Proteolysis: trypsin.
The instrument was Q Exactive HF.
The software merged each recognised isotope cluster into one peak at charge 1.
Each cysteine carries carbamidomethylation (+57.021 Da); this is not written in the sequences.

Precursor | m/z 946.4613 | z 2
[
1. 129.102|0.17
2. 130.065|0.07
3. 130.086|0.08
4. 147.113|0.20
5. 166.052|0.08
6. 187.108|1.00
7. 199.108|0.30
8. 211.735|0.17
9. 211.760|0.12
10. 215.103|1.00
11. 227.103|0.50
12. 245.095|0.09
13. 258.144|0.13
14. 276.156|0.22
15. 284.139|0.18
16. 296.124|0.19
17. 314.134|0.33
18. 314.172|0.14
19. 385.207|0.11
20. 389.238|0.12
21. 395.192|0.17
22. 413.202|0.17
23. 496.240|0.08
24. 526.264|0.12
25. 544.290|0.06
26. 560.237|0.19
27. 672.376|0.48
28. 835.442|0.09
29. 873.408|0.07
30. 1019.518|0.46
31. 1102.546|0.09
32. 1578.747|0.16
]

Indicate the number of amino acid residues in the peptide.
16 residues.

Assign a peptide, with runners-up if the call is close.
DVVPESVM[+15.9949]PSYPWLEK (almost certain)

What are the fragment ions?
y1-H2O at 129.102; y1-NH3 at 130.086; y1 at 147.113; a2 at 187.108; int PE-CO at 199.108; b2 at 215.103; int PE at 227.103; int M[+15.9949]P at 245.095; y2-H2O at 258.144; y2 at 276.156; int PW at 284.139; int PES-H2O at 296.124; int PES at 314.134; b3 at 314.172; y3 at 389.238; int VPES at 413.202; int PWLE at 526.264; int PESVM[+15.9949] at 560.237; y5 at 672.376; y6 at 835.442; b8 at 873.408; y8 at 1019.518; y13 at 1578.747

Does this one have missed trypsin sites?
No missed sites.

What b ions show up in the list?
b2, b3 and b8.

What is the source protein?
Cbb3-type cytochrome oxidase, monoheme subunit II (ccoO, Q0K9A7), residues 136 to 151.

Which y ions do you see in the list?
y1, y2, y3, y5, y6, y8 and y13.